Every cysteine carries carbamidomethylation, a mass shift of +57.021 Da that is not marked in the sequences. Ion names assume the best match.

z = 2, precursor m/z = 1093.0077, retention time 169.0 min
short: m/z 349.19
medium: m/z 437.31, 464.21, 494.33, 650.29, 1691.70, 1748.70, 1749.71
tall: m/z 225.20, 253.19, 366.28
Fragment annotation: 349.19 y3; 464.21 y4; 650.29 y5; 1691.70 y13; 1748.70 y14; 253.19 b2; 366.28 b3; 437.31 b4; 494.33 b5; 225.20 a2; 1749.71 y14 isotope
Best match: [Delta:H(2)C(2)]-LLLAGYDDFNCNIWDAMK
Est. probability: 0.40
Alternative assignments: another sequence or form (confidence 0.60)
Measured neutral mass: 2184.001 Da

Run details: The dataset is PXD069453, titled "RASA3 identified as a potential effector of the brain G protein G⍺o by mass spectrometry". Sampled organism(s): Mus musculus. Sample conditions: material: whole brain lysate immunoprecipitate; treatment: anti-Gαo IP, GDP; dose: 100 µM nucleotide; extract: gel plug in-gel tryptic digest. Protein digestion was performed with trypsin. Mass spectrometer: Q Exactive Plus.